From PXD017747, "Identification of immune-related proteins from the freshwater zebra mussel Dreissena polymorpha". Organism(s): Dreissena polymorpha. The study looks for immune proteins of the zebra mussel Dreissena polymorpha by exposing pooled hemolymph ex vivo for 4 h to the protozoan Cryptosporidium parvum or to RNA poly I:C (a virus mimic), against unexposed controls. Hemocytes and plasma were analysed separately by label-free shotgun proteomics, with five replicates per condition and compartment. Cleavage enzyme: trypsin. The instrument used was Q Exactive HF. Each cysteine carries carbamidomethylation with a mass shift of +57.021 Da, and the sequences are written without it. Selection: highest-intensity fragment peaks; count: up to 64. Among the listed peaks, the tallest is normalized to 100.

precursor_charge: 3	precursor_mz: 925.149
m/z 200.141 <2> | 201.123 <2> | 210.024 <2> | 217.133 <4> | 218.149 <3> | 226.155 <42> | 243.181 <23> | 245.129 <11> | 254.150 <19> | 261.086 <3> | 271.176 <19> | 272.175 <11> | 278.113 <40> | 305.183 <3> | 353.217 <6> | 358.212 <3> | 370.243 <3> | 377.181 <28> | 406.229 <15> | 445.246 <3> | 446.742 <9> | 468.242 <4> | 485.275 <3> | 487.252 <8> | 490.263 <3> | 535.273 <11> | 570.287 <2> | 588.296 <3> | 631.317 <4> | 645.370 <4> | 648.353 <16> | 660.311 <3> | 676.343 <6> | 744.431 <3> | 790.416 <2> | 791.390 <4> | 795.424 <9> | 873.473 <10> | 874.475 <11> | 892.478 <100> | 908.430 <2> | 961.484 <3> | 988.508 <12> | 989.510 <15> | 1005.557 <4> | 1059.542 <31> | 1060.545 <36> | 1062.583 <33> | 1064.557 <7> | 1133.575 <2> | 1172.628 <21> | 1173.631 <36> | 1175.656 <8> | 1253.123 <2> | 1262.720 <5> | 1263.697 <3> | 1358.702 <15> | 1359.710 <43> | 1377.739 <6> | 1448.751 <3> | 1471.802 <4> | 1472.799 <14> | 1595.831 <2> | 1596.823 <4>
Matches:
  K(carb)VVDYTTAKEFADSIGIPFLETSAK (85%)
  (carb)-KVVDYTTAKEFADSIGIPFLETSAK (5%)
Mods: carbamylation on K1; Molecular formula: C126H197N29O41; Calculated monoisotopic mass: 2772.4222 Da; Share of listed intensity explained: 52%; Species: Dreissena polymorpha
Labelled peaks (best match): 218.149 (y2) | 305.183 (y3) | 406.229 (y4) | 535.273 (y5) | 648.353 (y6) | 795.424 (y7) | 892.478 (y8) | 446.742 (y8++) | 1005.557 (y9) | 1062.583 (y10) | 1175.656 (y11) | 1262.720 (y12) | 1377.739 (y13) | 1448.751 (y14) | 1595.831 (y15) | 271.176 (b2) | 370.243 (b3) | 485.275 (b4) | 200.141 (y2-H2O) | 201.123 (y2-NH3) | 874.475 (y8-H2O) | 1359.710 (y13-H2O) | 254.150 (b2-NH3) | 353.217 (b3-NH3) | 468.242 (b4-NH3) | 631.317 (b5-NH3) | 791.390 (b14-NH3++) | 243.181 (a2) | 217.133 (internal PF-CO) | 245.129 (internal PF) | 358.212 (internal IPF) | 487.252 (internal PFLE) | 1596.823 (y15 isotope)